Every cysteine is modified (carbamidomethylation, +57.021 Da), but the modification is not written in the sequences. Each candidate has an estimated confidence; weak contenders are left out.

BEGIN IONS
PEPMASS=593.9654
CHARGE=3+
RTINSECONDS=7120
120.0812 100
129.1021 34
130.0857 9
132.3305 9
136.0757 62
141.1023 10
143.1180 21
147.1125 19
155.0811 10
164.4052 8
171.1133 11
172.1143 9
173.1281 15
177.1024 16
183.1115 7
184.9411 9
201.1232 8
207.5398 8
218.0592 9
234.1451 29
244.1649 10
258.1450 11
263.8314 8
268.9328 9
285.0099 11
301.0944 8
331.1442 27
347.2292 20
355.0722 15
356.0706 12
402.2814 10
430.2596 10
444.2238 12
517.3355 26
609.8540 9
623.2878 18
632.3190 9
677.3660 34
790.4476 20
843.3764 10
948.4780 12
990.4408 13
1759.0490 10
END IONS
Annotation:
| m/z | ion |
|---|---|
| 147.1125 | y(1)+ +K |
| 234.1451 | y(2)+ +S |
| 347.2292 | y(3)+ +L |
| 517.3355 | y(5)+ +GI |
| 677.3660 | y(6)+ +C |
| 790.4476 | y(7)+ +L |
| 623.2878 | b(5)+ |
| 843.3764 | b(7)+ +YG |
| 990.4408 | b(8)+ +F |
| 129.1021 | y(1)-H2O+ |
| 130.0857 | y(1)-NH3+ |
| 143.1180 | internal-GI-CO |
| 171.1133 | internal-GI |
| 173.1281 | internal-LS-CO |
| 183.1115 | internal-LS-H2O |
| 201.1232 | internal-LS |
| 218.0592 | internal-CG |
| 331.1442 | internal-LCG |
| 120.0812 | immonium F |
| 136.0757 | immonium Y |
Shortlist: {"KMESFYGFLCGILSK": "99%"}
Calculated mass: 1778.8736 Da | Precursor error: +0.5 ppm | Backbone bonds with an ion: 8 of 14

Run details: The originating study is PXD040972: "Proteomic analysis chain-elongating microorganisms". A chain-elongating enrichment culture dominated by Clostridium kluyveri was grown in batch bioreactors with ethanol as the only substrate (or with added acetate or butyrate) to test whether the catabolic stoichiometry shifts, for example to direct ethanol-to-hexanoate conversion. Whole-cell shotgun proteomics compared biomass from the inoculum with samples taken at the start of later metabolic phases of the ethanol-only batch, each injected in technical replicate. Sample details: organism: Clostridium kluyveri-dominated enrichment culture; material: cell pellet; medium: mineral medium. Proteolysis: trypsin. Precursors were fragmented using HCD; instrument: Q Exactive.